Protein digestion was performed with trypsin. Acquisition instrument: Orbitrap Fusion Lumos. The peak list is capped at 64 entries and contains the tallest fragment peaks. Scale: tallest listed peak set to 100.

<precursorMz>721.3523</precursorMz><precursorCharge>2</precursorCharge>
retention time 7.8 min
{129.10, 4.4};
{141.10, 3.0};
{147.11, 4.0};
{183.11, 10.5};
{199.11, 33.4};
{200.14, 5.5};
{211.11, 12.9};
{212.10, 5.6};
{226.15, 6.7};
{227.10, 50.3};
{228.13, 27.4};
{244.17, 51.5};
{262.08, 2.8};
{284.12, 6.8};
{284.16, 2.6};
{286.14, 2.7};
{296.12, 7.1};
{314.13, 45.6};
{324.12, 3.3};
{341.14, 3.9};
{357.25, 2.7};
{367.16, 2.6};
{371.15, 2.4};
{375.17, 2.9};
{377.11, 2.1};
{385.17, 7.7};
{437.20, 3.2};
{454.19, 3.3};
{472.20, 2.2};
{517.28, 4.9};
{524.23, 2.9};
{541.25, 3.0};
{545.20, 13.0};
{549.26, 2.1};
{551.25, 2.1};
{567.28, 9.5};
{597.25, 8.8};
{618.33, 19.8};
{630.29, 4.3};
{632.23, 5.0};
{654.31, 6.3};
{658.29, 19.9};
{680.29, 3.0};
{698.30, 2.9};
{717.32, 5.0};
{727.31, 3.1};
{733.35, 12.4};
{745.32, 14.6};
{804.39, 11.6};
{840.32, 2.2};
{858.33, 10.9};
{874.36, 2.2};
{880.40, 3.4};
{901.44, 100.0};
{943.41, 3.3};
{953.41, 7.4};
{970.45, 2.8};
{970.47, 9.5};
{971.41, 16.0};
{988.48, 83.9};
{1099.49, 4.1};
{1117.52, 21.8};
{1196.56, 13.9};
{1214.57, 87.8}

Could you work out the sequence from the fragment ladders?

The precursor is at m/z 721.3523, its charge is 2+, and its neutral mass is 1440.690 Da.

Beginning at water plus a proton (19.018), read the y ions from the C-terminus:
y1 147.11: +128.09 = K
y2 244.17: +97.06 = P
y3 357.25: +113.08 = L/I
y4 517.28: +160.03 = C(+57.02)
y5 618.33: +101.05 = T
y6 733.35: +115.02 = D
y7 804.39: +71.04 = A
y8 901.44: +97.05 = P
y9 988.48: +87.04 = S
y10 1117.52: +129.04 = E
y11 1214.57: +97.05 = P
Difference between MH+ and the last y ion: 227.13 = a gap that fits A + R, or L/I + N, or Q + V (order open)

These steps get as far as <227.13>PESPADTC[Carbamidomethyl]LPK, leaving the gaps open. Leu and Ile weigh the same, so both are written L.

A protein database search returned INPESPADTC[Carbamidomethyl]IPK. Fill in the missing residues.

227.13: IN, 227.127 by calculation
Total: 1440.692 Da calculated, 1440.690 Da from the precursor.

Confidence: high
Marked peaks:
* 147.11 = y1
* 244.17 = y2
* 357.25 = y3
* 517.28 = y4
* 618.33 = y5
* 733.35 = y6
* 804.39 = y7
* 901.44 = y8
* 988.48 = y9
* 1117.52 = y10
* 1214.57 = y11
* 228.13 = b2
* 129.10 = y1-H2O
* 226.15 = y2-H2O
* 970.47 = y9-H2O
* 1196.56 = y11-H2O
* 211.11 = b2-NH3
* 437.20 = b4-NH3
* 524.23 = b5-NH3
* 200.14 = a2
* 199.11 = int PE-CO
* 212.10 = int NP
* 227.10 = int PE
* 262.08 = int TC[Carbamidomethyl]
* 284.12 = int PAD
* 296.12 = int PES-H2O
* 314.13 = int PES
* 341.14 = int NPE
* 375.17 = int TC[Carbamidomethyl]I
* 385.17 = int ESPA
* 545.20 = int PADTC[Carbamidomethyl]
* 597.25 = int PESPAD
* 658.29 = int PADTC[Carbamidomethyl]I